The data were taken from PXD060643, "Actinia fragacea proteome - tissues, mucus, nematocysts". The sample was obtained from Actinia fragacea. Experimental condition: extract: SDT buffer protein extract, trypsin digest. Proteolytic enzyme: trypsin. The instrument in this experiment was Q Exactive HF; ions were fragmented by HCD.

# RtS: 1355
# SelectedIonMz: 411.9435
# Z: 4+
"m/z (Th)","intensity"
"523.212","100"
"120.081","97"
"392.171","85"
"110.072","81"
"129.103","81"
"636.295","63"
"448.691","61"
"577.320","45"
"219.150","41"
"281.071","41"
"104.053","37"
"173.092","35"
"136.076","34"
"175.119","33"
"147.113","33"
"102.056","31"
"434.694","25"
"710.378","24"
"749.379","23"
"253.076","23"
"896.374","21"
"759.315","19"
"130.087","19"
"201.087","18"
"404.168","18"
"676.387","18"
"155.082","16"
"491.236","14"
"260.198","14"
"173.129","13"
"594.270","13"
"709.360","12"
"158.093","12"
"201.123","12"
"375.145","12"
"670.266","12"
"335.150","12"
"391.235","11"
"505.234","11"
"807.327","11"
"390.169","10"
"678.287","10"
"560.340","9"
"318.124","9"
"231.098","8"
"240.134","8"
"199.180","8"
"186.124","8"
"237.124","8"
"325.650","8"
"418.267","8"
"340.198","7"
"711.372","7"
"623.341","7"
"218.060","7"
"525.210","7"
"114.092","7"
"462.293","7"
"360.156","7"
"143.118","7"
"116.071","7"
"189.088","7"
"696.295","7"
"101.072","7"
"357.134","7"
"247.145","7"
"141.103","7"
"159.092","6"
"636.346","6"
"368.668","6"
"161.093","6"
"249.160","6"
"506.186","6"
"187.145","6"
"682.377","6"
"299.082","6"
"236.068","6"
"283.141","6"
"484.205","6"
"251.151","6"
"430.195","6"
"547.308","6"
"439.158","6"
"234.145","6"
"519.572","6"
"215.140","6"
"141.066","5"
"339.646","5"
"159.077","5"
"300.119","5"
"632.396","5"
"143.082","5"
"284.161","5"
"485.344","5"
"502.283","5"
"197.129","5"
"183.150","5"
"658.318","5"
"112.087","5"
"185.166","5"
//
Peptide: AEEKDADHLIMGC(+57.02)R (prob. 0.99)
PTMs: carbamidomethylation on C13 | Calculated mass: 1643.7396 Da | Precursor mass error: +3.2 ppm | Explained intensity: 42% | Cleavages seen: 10 of 13 | From protein: Uncharacterized protein LOC116289179 (LOC116289179, A0A6P8H6A1) | Protein positions: 112-125 | Termini: one end was not made by the enzyme
What each peak is: 102.056 (imm. E); 104.053 (imm. M); 110.072 (imm. H); 112.087 (imm. R-NH3); 158.093 (y1-NH3); 173.092 (a2); 175.119 (y1); 201.087 (b2); 318.124 (y2-NH3); 335.150 (y2); 375.145 (y3-NH3); 392.171 (y3); 430.195 (internal KDAD); 439.158 (internal DADH); 448.691 (b8²⁺); 505.234 (b9²⁺); 506.186 (y4-NH3); 523.212 (y4); 594.270 (y10²⁺); 636.295 (y5); 658.318 (y11²⁺); 749.379 (y6); 759.315 (b7); 896.374 (b8)